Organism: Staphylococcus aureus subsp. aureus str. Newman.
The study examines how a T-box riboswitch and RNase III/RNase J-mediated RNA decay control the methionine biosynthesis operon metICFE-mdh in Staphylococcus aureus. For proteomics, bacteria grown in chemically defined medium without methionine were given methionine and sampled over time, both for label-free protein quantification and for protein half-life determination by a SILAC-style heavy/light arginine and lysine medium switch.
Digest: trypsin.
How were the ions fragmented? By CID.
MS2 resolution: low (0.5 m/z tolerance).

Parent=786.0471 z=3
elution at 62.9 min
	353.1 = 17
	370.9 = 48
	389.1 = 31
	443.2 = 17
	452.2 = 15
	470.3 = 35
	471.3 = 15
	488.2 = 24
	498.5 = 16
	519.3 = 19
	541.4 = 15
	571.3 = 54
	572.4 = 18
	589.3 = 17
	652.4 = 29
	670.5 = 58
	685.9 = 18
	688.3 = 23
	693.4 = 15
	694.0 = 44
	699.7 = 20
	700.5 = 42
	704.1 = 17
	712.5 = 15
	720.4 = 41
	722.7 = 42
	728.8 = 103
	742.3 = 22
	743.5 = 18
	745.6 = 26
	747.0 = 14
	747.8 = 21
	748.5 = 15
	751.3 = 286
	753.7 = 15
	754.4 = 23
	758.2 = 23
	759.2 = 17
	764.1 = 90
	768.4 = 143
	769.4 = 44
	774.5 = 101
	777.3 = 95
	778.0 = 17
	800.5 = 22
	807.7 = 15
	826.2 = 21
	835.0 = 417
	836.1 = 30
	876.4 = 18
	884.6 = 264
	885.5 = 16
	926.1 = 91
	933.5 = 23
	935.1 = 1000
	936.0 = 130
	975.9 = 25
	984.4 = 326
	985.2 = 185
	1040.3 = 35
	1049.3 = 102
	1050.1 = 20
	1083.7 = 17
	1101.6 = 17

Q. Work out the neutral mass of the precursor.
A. 2355.119 Da, which is the difference m/z − 1.00728 multiplied by 3.

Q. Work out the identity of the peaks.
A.
389.1: b4
470.3: b5-18
471.3: b5-18 13C
488.2: b5
571.3: b6-18
572.4: b6-18 13C
688.3: b7
720.4: y12^2
728.8: y19^3 or b20-18^3
768.4: y13-18^2
777.3: y13^2
800.5: y6
835.0: y14^2
884.6: y15^2
926.1: y16-18^2
935.1: y16^2
984.4: y17^2
1049.3: y18^2

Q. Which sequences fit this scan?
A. DGSEVTVDNPAQMPDR[Label:13C(6)15N(4)]DK[Label:13C(6)15N(2)]IDK[Label:13C(6)15N(2)]
Estimated confidence: near certain
Competing matches: n/a

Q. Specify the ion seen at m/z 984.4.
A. m/z 984.4 is due to y17^2, that is, the last 17 residues (VTVDNPAQMPDRDKIDK), charge 2+.